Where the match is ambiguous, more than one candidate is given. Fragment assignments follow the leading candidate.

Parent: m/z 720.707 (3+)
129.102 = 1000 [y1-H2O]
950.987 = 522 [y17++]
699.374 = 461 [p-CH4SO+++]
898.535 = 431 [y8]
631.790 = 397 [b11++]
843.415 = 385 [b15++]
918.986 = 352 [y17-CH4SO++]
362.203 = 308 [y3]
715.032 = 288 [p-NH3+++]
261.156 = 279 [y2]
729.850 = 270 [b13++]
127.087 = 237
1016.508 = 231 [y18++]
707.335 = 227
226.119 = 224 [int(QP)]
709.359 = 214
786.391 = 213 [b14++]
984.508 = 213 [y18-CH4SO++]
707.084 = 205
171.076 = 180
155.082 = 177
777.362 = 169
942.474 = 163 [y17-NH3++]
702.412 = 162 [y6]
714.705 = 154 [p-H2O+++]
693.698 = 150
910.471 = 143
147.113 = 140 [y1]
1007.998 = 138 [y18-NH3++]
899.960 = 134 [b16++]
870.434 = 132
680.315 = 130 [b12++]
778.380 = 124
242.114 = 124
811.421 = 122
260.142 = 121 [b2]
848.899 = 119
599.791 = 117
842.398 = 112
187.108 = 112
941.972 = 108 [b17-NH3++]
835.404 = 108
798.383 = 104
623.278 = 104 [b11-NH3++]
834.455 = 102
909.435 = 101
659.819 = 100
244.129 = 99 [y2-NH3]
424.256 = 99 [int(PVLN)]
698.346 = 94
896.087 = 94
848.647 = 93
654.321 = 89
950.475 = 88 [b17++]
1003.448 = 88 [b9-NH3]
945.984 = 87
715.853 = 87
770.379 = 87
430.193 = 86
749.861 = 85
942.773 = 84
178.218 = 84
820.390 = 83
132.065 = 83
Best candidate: KMSM(ox)ANRGQNQPVLNITNK [confident, 99%]
Modifications: oxidation on M4
Theoretical neutral mass: 2159.0939 Da
Bonds covered: 10 of 18
Organism: Homo sapiens

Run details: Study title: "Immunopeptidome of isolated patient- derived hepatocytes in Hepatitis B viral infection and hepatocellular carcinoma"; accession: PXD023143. This one is from Homo sapiens. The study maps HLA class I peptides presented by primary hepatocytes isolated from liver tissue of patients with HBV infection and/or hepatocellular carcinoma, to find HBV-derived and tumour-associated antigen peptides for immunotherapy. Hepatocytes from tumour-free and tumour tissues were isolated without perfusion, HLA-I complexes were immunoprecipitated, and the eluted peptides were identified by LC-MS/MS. The sample: extract: HLA-I bound peptides (immunoprecipitation). The peptides were analyzed without enzymatic digestion. Tandem mass spectra were obtained on Orbitrap Fusion Lumos by means of HCD fragmentation.